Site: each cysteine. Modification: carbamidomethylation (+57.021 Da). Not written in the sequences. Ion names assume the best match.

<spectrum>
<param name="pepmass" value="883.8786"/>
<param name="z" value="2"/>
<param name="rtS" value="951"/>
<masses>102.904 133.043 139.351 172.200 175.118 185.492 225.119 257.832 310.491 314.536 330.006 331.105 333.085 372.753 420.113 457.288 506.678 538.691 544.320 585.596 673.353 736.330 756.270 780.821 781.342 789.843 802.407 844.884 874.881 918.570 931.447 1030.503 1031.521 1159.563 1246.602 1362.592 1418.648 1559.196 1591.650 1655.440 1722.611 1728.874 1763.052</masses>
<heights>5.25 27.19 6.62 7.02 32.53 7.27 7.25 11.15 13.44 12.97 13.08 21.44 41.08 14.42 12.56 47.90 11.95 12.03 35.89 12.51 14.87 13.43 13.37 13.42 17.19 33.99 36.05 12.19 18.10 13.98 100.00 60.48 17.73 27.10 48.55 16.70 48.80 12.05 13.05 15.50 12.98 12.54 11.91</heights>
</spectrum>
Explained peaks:
ion	m/z
y8	931.447
y9	1030.503
y13	1418.648
y11	1246.602
y4	457.288
internal CGD	333.085
y7	802.407
y5	544.320
y14(2+)	789.843
y1	175.118
imm. C(cam)	133.043
y10	1159.563
b3-18	331.105
parent-18(2+)	874.881
y6	673.353
y14-18(2+)	780.821
What it could be:
#1 STCGDSEVEEESPGKR: 0.99
Elemental formula: C68H111N21O32S
Matched intensity: 65%
Precursor neutral mass: 1765.743 Da
Residues whose order the peaks leave open: S1-T2, G4-D5, P13-K15

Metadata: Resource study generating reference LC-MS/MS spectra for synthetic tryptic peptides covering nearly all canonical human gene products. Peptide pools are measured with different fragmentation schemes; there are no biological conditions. Sample conditions: run type: standard. Dissociation method: HCD. Sample: chemically synthesised peptides.